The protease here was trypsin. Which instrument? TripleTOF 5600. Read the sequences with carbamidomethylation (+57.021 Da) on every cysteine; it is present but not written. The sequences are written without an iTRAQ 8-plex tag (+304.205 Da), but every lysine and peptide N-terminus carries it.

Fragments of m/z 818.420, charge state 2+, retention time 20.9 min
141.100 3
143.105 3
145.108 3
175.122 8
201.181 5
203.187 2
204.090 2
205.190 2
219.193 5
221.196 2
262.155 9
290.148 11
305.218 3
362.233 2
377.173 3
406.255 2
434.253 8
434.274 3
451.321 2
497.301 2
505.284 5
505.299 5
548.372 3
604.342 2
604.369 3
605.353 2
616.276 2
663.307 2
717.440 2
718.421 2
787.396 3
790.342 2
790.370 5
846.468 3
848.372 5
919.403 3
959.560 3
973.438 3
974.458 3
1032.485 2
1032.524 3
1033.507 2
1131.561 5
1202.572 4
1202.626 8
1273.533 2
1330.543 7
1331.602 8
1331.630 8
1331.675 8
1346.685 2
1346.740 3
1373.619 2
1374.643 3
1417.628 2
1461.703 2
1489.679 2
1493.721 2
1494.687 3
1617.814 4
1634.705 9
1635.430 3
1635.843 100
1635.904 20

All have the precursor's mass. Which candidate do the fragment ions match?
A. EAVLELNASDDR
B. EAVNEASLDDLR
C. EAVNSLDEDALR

Answer: A
Series b and y, matched ions: 12 for A, 6 for B and 6 for C.

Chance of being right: 99%
Fragment matches:
- y1, 175.12
- y2, 290.15
- a1, 406.26
- b1, 434.25
- b2, 505.30
- b3, 604.37
- b4, 717.44
- y7, 790.37
- y8, 919.40
- b6, 959.56
- y9, 1032.49
- y10, 1131.56
- b10, 1346.69
- precursor, 1635.84